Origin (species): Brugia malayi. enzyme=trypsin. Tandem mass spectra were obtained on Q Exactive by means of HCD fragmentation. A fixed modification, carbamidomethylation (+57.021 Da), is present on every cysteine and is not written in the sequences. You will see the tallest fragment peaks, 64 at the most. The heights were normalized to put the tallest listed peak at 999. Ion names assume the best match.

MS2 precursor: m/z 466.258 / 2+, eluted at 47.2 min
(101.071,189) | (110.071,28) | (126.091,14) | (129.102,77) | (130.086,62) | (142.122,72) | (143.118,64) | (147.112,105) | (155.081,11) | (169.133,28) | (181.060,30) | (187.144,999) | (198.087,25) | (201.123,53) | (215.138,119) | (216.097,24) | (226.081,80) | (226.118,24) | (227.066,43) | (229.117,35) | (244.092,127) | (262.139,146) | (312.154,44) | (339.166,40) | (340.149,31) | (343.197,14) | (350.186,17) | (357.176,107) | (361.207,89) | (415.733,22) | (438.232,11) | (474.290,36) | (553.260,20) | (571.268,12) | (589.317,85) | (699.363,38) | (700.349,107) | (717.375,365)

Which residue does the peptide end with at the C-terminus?
K (lysine).

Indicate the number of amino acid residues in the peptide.
Number of residues: 8.

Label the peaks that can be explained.
imm Q 101.07
y1-H2O+ 129.10
y1-NH3+ 130.09
y1+ 147.11
a2+ 187.14
int. DI-CO 201.12
b2+ 215.14
int. QD-CO 216.10
int. DI 229.12
int. QD 244.09
y2+ 262.14
b3+ 343.20
y6-H2O++ 350.19
int. IQD 357.18
y3+ 361.21
y7++ 415.73
y4+ 474.29
y5+ 589.32
y6-H2O+ 699.36
y6-NH3+ 700.35
y6+ 717.38

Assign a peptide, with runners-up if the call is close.
TIQDIVDK - 99%

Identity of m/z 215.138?
The ion at m/z 215.138 is b2+, corresponding to the first 2 residues (TI), charge 1+.